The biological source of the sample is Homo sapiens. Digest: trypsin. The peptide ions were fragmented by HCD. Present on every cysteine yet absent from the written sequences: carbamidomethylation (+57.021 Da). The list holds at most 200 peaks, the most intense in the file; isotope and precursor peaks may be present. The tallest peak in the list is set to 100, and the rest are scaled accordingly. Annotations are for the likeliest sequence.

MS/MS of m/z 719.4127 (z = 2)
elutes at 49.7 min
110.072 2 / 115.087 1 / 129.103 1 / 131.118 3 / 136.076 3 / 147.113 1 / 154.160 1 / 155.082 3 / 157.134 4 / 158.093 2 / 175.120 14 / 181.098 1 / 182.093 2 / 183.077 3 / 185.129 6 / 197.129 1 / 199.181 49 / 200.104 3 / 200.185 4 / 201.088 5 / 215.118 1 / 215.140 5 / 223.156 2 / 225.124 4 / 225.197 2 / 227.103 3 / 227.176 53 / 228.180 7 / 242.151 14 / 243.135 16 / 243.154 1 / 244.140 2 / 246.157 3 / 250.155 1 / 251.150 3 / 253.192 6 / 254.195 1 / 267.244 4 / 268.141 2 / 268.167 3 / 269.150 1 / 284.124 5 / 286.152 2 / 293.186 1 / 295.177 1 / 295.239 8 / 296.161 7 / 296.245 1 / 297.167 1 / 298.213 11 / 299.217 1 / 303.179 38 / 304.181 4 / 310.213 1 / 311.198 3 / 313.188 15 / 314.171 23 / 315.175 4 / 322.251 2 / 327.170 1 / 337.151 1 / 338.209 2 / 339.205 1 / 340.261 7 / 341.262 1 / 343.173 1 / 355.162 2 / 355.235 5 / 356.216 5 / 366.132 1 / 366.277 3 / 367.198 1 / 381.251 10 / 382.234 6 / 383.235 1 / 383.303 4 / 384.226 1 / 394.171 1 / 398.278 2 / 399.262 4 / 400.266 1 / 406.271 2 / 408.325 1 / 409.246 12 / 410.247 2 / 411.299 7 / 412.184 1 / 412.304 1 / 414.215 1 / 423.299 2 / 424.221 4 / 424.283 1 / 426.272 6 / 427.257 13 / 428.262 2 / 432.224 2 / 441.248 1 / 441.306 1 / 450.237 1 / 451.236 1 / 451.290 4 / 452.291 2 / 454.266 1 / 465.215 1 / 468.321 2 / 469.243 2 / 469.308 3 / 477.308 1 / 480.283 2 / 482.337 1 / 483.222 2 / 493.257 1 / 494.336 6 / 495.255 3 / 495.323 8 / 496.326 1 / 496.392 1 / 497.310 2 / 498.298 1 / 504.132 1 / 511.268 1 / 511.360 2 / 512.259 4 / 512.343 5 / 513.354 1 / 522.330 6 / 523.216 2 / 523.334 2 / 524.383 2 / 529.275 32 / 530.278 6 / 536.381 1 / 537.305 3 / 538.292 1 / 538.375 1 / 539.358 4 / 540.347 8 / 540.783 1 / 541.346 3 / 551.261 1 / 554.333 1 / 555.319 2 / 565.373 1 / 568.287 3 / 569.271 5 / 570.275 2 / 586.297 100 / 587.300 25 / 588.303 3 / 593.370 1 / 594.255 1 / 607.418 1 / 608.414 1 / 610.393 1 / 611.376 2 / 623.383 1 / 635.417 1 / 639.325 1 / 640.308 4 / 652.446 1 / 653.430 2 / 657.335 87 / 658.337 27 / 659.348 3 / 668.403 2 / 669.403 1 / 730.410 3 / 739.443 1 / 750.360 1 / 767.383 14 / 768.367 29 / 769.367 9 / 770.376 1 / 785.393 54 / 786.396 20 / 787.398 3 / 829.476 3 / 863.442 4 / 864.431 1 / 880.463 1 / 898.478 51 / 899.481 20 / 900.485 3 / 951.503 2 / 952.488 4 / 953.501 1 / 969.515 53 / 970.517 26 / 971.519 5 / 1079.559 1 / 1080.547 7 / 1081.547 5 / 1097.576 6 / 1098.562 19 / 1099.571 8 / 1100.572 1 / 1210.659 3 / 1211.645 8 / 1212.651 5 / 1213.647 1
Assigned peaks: y1 = 175.120, y2 = 246.157, y3 = 303.179, y4 = 432.224, y5 = 529.275, y6 = 586.297, y7 = 657.335, y8 = 785.393, y9 = 898.478, y10 = 969.515, y11 = 1098.562, y12 = 1211.645, b2 = 227.176, b3 = 340.261, b4 = 469.308, b5 = 540.347, b6 = 653.430, y1-NH3 = 158.093, y3-NH3 = 286.152, y4-H2O = 414.215, y5-H2O = 511.268, y6-H2O = 568.287, y6-NH3 = 569.271, y7-H2O = 639.325, y7-NH3 = 640.308, y8-H2O = 767.383, y8-NH3 = 768.367, y9-H2O = 880.463, y10-H2O = 951.503, y10-NH3 = 952.488, y11-H2O = 1080.547, y11-H2O(2+) = 540.783, b3-H2O = 322.251, b4-H2O = 451.290, b5-H2O = 522.330, b6-H2O = 635.417, a2 = 199.181, a4 = 441.306, a5 = 512.343, internal GP = 155.082, internal AL-CO = 157.134, internal AL = 185.129, internal QA = 200.104, internal Q(+0.98)A = 201.088, internal LQ(+0.98)-CO = 215.140, internal PE = 227.103, internal LQ = 242.151, internal LQ(+0.98) = 243.135, internal GPE = 284.124, internal ALQ = 313.188, internal LQ(+0.98)A = 314.171, internal AGPE = 355.162, internal ALQA = 384.226, internal LLQ(+0.98)A = 427.257, a2 13C = 200.185, b2 13C = 228.180, internal LQ 13C = 243.154, internal LQ(+0.98) 13C = 244.140, y3 13C = 304.181, internal LQ(+0.98)A 13C = 315.175, b3 13C = 341.262, internal LLQ(+0.98)A 13C = 428.262, b4-H2O 13C = 452.291, b5-H2O 13C = 523.334, y5 13C = 530.278, b5 13C = 541.346, y6-NH3 13C = 570.275, y6 13C = 587.300, y6 13C2 = 588.303, y7 13C = 658.337, y8-NH3 13C = 769.367, y8-NH3 13C2 = 770.376, y8 13C = 786.396, y8 13C2 = 787.398, y9 13C = 899.481, y9 13C2 = 900.485, y10 13C = 970.517, y10 13C2 = 971.519, y11-H2O 13C = 1081.547, y11 13C = 1099.571, y11 13C2 = 1100.572, y12 13C = 1212.651, y12 13C2 = 1213.647
Sequence: LLLQ(+0.98)ALQAGPEGAR, probability 85% / LLLQALQAGPEGAR isolated at M+1, probability 15%
Modifications: deamidation on Q4; Monoisotopic mass: 1436.7987 Da; Intensity explained: 79%; Source protein: Fanconi anemia group E protein (FANCE, Q9HB96); Position in protein: 28-41; Protein's organism: Homo sapiens